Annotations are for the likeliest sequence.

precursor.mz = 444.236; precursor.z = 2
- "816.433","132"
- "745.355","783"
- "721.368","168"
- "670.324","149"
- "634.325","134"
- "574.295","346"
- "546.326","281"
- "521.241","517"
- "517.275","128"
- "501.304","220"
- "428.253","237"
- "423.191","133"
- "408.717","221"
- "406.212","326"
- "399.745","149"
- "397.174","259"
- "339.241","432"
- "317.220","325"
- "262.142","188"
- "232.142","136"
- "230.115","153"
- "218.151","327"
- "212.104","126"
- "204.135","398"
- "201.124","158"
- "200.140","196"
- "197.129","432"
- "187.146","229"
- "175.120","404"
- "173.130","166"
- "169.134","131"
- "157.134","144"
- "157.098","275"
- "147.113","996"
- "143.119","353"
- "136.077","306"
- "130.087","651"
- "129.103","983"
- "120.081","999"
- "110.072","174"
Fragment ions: 147.11 -> y1 +K | 218.15 -> y2 +A | 406.21 -> y4 +GM | 521.24 -> y5 +D | 634.33 -> y6 +L | 816.43 -> y8 +VT[-18.0106] | 408.72 -> y8++ | 670.32 -> b7 | 129.10 -> y1-H2O | 130.09 -> y1-NH3 | 200.14 -> y2-H2O | 201.12 -> y2-NH3 | 143.12 -> a2
Sequence: AVT[-18.0106]LDGMAK (fairly confident, 85%); another sequence or form (doubtful, 15%)
Modifications: dehydration on T3 | Elemental formula: C38H66N10O12S | Calculated monoisotopic mass: 886.4582 Da | Intensity explained: 40% | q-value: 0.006 | Precursor neutral mass: 886.457 Da | Order not shown by the fragments: V2-T3, G6-M7

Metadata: Proteins were proteolysed with trypsin. Acquired with HCD fragmentation.